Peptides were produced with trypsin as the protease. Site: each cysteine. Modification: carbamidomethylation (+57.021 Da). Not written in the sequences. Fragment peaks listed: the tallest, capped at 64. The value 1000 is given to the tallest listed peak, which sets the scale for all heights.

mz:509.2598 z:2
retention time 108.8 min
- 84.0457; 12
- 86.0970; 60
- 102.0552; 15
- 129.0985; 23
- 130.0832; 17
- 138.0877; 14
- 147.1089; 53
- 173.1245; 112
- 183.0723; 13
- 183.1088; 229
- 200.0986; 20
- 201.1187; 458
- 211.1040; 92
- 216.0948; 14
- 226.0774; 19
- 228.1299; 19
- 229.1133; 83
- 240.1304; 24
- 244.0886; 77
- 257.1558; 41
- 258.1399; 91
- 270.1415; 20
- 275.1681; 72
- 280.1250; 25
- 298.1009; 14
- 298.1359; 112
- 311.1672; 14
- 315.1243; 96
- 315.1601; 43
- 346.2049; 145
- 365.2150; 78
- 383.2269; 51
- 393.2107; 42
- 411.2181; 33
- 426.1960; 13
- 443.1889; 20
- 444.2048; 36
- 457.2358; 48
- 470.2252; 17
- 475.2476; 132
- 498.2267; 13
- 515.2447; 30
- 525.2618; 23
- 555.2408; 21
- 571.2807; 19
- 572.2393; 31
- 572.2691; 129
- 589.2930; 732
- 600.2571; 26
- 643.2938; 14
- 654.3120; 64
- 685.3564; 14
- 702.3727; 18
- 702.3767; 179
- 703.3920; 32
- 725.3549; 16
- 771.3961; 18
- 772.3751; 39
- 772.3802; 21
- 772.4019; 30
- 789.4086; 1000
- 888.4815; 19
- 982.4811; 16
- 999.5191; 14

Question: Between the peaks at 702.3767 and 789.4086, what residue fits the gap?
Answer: Gap 87.0319: serine (S), residue mass 87.0320.

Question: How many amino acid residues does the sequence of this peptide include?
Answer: A total of 9 residues.

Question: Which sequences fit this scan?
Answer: EVSLNEAQK
P(correct): 99%
Competing matches: none

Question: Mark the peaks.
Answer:
  789.4086 y7
  589.2930 y5
  702.3767 y6
  346.2049 y3
  475.2476 y4
  572.2691 y5-17
  298.1359 b3-18
  211.1040 b2-18
  258.1399 y2-17
  275.1681 y2
  654.3120 b6-18
  86.0970 imm(L/I)
  457.2358 y4-18
  444.2048 internal SLNE
  411.2181 b4-18
  525.2618 b5-18
  772.3802 y7-17
  443.1889 internal NEAQ
  571.2807 y5-18
  888.4815 y8
  771.3961 y7-18
  725.3549 b7-18
  102.0552 a1
  685.3564 y6-17
  84.0457 imm(E-18)

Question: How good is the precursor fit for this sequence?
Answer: theoretical_mz=509.2642; error=-8.6 ppm.

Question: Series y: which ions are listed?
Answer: y2, y3, y4, y5, y6, y7 and y8.

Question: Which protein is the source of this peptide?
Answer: Leucine--tRNA ligase (leuS, P56457, Helicobacter pylori), residues 644 to 652.